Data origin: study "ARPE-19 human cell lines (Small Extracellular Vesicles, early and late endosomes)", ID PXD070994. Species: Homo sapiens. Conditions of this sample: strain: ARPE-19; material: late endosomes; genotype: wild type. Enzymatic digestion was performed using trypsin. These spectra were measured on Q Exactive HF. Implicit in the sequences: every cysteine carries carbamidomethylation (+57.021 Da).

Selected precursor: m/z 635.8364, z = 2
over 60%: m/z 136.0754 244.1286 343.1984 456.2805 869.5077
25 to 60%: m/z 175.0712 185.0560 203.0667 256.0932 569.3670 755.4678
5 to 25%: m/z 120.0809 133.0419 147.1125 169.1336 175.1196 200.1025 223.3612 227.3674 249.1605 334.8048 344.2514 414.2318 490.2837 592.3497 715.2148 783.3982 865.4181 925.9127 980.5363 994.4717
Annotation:
y1 +K	147.1125
y2 +D(-18.01)	244.1286
y3 +V	343.1984
y4 +I	456.2805
y5 +I	569.3670
y7 +SV	755.4678
y8 +N	869.5077
b2 +DS	203.0667
y9-NH3	980.5363
y9-H2O++	490.2837
b2-H2O	185.0560
b3-H2O	256.0932
a2	175.0712
int(AQ)	200.1025
int(NSVI)	414.2318
Peptide matches:
1) DSAQNSVIIVD(-18.01)K - fairly high, 90%
Intensity explained: 69% | Backbone bonds with an ion: 8 of 11 | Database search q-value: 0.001 | Protein: Transferrin receptor protein 1 (TFRC, P02786) | Residues: 194-205 | Organism: Homo sapiens | Observed mass: 1269.658 Da | Order not shown by the fragments: D1-S2, A3-Q4, S6-V7